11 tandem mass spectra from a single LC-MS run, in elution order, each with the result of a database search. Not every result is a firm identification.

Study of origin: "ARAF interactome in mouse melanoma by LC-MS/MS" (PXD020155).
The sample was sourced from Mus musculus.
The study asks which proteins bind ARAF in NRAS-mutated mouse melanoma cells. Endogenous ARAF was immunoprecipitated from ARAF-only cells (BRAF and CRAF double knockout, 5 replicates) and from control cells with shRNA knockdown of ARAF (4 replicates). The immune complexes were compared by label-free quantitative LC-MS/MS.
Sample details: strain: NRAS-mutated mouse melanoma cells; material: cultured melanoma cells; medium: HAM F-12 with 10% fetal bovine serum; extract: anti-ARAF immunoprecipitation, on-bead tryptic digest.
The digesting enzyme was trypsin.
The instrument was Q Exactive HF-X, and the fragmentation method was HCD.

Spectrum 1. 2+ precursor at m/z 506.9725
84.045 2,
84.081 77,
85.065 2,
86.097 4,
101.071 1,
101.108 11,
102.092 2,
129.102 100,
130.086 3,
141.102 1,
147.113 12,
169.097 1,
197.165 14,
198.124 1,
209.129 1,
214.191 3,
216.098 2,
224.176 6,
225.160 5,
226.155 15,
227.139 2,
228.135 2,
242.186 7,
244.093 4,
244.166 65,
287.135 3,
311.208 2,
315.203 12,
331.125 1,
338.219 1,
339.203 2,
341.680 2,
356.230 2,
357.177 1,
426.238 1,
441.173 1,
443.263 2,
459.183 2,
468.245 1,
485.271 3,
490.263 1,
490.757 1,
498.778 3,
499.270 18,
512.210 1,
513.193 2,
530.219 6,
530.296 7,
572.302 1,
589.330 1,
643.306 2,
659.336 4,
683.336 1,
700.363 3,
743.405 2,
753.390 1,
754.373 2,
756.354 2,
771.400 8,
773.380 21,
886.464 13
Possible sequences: unknown
Measured neutral mass: 1011.930 Da
A peptide near this m/z would explain some peaks: KLNESQAPK (2+, m/z 507.78): 147.113 is y(1)+, 242.186 is b(2)+, 244.166 is y(2)+, 315.203 is y(3)+, 356.230 is b(3)+, 443.263 is y(4)+, 485.271 is b(4)+, 530.296 is y(5)+, 572.302 is b(5)+, 659.336 is y(6)+, 700.363 is b(6)+, 771.400 is b(7)+, 773.380 is y(7)+, 886.464 is y(8)+

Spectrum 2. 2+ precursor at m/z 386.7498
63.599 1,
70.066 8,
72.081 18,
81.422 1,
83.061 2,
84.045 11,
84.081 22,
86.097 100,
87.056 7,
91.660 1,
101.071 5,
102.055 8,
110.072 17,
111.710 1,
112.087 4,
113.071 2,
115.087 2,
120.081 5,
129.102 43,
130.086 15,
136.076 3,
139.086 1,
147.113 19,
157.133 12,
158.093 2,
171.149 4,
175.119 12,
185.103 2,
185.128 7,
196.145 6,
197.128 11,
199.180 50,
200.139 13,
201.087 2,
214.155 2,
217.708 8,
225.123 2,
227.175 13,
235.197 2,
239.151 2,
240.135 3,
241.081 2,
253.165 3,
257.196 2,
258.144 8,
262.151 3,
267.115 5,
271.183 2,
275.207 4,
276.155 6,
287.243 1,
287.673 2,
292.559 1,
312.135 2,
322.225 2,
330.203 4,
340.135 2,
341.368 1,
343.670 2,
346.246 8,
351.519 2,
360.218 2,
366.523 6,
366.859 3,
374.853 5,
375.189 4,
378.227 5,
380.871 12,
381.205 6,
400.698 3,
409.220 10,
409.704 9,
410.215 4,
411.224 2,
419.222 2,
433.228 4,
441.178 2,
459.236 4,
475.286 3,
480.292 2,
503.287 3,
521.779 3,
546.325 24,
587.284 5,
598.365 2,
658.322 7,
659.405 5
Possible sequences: {"ILEAAKK": "60%"}
Measured neutral mass: 771.485 Da
Fragment annotation: 86.097 is imm. L/I, 199.180 is a(2)+, 129.102 is y(1)-H2O+, 546.325 is y(5)+, 84.081 is imm. K-NH3, 147.113 is y(1)+, 130.086 is y(1)-NH3+, 227.175 is b(2)+, 84.045 is imm. E-H2O, 346.246 is y(3)+, 102.055 is imm. E, 659.405 is y(6)+, 330.203 is y(6)++, 275.207 is y(2)+, 257.196 is y(2)-H2O+

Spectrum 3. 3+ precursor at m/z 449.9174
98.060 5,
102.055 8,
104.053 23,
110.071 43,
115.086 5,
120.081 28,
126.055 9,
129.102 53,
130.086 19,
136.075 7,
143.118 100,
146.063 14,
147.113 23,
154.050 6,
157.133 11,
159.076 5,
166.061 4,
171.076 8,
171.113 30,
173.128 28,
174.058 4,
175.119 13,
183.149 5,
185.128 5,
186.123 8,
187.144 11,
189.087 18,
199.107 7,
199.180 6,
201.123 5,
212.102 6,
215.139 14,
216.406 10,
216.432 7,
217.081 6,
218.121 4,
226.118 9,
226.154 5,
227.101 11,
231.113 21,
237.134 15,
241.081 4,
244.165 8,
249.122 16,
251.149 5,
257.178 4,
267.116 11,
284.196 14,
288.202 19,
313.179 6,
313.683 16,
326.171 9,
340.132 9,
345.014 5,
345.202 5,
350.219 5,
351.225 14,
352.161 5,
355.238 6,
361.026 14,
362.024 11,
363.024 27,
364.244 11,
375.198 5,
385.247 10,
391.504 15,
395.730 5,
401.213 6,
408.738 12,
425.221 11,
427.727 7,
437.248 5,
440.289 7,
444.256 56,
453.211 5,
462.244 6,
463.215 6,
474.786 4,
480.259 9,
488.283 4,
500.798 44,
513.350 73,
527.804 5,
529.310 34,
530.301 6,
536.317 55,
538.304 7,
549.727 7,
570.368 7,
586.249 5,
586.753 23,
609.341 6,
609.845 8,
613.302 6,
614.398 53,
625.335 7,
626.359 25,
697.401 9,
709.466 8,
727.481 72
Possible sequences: no peptide assigned
Measured neutral mass: 1346.730 Da

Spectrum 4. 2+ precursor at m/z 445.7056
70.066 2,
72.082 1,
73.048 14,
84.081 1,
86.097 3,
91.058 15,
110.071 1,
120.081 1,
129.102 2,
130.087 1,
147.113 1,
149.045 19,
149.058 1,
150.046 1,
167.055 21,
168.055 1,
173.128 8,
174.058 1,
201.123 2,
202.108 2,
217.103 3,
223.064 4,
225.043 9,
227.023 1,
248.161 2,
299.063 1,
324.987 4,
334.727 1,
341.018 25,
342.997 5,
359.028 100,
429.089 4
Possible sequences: unassigned
Measured neutral mass: 889.397 Da

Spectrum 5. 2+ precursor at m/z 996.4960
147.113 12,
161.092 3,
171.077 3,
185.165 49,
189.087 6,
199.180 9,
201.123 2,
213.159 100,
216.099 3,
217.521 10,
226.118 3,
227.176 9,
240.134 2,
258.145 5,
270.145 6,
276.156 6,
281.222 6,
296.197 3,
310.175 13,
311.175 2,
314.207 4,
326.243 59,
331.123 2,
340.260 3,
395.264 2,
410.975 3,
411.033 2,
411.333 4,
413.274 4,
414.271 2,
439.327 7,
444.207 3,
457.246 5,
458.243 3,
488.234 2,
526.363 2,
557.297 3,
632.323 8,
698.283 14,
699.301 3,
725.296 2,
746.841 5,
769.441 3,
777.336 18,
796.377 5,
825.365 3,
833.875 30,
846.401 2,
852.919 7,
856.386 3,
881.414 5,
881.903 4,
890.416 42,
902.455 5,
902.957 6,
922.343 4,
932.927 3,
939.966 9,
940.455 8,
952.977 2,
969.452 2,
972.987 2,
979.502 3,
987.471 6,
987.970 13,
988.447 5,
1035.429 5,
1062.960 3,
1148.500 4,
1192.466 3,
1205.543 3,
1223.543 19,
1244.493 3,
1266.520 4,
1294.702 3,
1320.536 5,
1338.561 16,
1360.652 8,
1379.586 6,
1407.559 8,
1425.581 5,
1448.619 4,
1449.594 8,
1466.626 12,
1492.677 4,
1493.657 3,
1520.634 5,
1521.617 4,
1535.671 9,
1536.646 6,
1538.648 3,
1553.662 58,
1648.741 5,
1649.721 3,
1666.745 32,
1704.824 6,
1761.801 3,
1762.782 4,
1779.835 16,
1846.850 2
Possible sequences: unknown
Measured neutral mass: 1990.977 Da

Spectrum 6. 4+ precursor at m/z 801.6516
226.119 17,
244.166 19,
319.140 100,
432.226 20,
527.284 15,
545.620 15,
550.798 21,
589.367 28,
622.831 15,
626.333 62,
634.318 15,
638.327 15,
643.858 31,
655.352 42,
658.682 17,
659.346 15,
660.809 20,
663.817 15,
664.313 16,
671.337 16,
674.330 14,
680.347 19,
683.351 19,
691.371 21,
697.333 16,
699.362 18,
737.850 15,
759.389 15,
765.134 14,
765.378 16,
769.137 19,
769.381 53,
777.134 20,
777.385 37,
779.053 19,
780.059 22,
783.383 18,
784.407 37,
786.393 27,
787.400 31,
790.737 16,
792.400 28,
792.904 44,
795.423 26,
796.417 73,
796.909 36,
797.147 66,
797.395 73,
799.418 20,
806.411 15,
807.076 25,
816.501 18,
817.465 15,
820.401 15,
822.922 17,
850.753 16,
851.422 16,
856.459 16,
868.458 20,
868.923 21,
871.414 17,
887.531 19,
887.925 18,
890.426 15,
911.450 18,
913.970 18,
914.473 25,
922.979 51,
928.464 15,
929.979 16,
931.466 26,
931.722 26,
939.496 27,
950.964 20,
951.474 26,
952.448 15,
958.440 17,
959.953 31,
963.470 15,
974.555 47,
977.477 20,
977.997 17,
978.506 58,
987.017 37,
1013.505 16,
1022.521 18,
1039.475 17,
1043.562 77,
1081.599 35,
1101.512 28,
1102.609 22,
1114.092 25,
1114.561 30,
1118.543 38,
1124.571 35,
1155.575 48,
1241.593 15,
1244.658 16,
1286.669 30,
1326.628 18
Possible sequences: none found
Measured neutral mass: 3202.577 Da

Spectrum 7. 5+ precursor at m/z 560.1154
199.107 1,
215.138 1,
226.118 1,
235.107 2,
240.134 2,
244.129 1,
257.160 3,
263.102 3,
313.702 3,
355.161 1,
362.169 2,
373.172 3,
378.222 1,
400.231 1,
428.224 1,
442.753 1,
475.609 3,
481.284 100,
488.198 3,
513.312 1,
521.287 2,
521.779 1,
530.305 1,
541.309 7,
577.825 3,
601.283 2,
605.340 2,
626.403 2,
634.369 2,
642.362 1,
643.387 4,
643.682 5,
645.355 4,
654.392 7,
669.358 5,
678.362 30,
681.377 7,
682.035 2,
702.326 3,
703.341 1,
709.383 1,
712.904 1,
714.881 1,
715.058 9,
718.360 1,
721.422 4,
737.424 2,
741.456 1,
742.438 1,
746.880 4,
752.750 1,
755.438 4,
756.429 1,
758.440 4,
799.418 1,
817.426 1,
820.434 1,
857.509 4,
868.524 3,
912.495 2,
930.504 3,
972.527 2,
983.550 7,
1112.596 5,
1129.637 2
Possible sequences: unassigned
Measured neutral mass: 2795.541 Da

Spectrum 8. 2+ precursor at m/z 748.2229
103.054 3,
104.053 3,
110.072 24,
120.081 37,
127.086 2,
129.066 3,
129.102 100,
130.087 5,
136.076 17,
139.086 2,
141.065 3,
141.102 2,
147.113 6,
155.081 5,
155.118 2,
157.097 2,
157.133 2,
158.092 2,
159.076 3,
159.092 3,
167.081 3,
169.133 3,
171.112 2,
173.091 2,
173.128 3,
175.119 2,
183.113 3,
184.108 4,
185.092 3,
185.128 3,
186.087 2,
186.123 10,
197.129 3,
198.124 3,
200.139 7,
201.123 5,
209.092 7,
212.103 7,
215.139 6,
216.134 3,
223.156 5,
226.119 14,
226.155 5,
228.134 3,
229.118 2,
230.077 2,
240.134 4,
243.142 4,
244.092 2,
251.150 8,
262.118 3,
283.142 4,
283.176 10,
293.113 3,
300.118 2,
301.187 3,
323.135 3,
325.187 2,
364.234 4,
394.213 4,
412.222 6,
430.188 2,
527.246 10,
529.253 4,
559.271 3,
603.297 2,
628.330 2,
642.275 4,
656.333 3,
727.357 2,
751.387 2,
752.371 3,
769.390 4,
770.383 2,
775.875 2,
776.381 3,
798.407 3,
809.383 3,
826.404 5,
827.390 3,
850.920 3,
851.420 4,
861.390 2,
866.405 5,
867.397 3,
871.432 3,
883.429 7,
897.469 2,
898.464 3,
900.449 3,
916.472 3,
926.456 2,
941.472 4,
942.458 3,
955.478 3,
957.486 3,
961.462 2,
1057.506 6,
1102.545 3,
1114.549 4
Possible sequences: no peptide assigned
Measured neutral mass: 1494.431 Da

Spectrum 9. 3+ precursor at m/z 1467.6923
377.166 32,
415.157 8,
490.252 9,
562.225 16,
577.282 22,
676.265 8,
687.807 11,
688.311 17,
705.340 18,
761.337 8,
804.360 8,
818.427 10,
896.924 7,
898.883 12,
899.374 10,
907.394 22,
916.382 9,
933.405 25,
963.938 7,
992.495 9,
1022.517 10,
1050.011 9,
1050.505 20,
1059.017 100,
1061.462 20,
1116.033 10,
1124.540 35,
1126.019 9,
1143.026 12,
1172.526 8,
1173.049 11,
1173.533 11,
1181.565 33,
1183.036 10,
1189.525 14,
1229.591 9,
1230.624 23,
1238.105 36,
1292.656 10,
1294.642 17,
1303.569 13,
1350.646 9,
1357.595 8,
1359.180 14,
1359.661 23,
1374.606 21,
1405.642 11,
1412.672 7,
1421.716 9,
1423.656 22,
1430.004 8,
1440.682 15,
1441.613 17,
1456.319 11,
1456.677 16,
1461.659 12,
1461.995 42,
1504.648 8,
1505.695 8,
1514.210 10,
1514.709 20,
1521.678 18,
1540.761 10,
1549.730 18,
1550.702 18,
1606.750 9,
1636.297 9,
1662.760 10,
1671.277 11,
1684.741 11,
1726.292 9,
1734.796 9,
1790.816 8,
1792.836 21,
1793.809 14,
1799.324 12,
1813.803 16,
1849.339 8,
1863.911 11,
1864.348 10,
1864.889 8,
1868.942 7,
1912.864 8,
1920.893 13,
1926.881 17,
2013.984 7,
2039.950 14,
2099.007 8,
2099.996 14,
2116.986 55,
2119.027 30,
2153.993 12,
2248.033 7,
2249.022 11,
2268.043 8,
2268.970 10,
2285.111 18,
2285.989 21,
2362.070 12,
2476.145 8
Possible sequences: unidentified
Measured neutral mass: 4400.055 Da

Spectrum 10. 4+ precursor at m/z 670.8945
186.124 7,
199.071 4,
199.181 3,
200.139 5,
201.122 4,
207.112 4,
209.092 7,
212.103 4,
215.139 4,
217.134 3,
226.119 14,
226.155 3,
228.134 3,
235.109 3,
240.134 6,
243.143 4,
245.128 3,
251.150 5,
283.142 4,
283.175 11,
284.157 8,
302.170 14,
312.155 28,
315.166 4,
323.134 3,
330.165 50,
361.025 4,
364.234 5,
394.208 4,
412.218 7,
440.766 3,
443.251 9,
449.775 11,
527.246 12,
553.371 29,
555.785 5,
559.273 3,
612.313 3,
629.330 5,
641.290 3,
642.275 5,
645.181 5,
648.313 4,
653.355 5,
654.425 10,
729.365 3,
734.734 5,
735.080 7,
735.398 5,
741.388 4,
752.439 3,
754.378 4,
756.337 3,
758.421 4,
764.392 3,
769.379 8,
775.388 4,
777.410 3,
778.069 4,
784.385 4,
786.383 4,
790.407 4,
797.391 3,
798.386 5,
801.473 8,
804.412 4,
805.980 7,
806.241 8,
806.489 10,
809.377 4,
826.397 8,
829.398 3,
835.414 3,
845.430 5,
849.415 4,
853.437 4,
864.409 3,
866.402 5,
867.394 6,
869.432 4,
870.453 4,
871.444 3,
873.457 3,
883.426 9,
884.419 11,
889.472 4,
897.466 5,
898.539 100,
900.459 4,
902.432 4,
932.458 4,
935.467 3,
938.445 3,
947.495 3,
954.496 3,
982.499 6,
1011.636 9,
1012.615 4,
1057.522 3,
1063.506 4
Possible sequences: no peptide assigned
Measured neutral mass: 2679.549 Da

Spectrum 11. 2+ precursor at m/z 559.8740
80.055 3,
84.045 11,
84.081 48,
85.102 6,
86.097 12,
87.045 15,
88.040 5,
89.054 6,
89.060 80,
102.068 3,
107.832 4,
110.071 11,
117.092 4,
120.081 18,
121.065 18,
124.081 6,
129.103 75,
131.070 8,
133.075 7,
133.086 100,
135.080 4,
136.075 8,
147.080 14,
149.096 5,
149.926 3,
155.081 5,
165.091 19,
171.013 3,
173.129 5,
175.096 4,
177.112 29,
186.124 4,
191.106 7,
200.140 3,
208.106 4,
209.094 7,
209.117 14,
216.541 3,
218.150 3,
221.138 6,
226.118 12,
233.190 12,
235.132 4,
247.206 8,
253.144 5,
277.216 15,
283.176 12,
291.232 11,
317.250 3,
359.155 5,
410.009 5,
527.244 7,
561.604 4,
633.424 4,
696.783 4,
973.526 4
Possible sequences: unassigned
Measured neutral mass: 1117.733 Da